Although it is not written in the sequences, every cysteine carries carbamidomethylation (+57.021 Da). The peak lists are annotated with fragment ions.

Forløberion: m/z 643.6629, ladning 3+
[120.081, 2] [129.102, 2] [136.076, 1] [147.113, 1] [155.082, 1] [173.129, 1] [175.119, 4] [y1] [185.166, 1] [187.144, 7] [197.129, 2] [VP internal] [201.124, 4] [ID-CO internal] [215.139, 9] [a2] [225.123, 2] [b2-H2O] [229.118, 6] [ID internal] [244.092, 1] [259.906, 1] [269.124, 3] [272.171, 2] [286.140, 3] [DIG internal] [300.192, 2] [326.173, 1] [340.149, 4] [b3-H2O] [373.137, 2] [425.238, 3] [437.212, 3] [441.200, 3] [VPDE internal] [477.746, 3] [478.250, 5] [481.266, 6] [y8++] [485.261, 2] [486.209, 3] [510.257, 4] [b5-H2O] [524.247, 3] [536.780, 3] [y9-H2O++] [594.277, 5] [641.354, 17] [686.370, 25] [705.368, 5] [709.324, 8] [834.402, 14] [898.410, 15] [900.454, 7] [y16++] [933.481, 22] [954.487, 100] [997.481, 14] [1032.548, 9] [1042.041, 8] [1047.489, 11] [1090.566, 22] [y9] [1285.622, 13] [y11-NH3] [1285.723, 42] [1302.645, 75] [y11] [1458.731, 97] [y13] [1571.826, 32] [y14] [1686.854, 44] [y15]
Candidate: EIDIGVPDETGRLEVMR 0.99
Mods: none
Calculated monoisotopic mass: 1927.9673 Da
Error: -0.2 ppm
Matched intensity: 49%
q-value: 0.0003
Source protein: Uncharacterized protein (CHLRE_06g269950v5, A8HW56)
Location: 373-389
Measured neutral mass: 1927.967 Da

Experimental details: Source species: Chlamydomonas reinhardtii. Recorded for this sample: material: cells, membrane-enriched pellet; treatment: control (UV-B blocked); time: 16 h; medium: High Salt Medium. The enzyme used for digestion was trypsin. The measurements were made on Q Exactive HF.